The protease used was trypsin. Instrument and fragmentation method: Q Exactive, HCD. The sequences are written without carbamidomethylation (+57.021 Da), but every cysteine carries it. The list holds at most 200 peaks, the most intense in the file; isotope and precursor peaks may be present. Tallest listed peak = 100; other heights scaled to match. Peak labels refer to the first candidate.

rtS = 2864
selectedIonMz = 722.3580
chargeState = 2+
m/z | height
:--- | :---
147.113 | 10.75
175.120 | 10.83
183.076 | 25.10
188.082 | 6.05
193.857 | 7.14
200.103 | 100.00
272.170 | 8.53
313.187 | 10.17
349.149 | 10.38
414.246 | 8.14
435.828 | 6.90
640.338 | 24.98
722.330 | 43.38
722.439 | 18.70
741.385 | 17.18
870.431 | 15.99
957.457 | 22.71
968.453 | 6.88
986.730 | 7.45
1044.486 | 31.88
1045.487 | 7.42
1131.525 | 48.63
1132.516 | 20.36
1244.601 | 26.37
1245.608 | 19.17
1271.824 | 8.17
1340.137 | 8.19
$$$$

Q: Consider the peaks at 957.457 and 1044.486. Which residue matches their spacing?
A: Observed difference: 87.029. Matching residue: serine (S). Residue mass: 87.032.

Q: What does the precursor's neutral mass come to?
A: It comes to 1442.701 Da, via (m/z − 1.00728) × 2.

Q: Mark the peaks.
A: 175.120 [y1], 183.076 [b2-NH3], 200.103 [b2], 272.170 [y2], 313.187 [b3], 414.246 [y4], 640.338 [y6], 741.385 [y7], 870.431 [y8], 957.457 [y9], 1044.486 [y10], 1045.487 [y10 iso1], 1131.525 [y11], 1244.601 [y12], 1245.608 [y12 iso1]

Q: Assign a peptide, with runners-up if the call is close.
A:
- AQLSSSETPEAAPR (firm, 99%)

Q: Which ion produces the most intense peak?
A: m/z 200.103, ion b2, the first 2 residues (AQ), charge 1+.

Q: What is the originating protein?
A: Pleckstrin homology domain containing O2 (Plekho2, D3Z9K4), residues 288 to 301 (not unique: other genes encoding it, 1).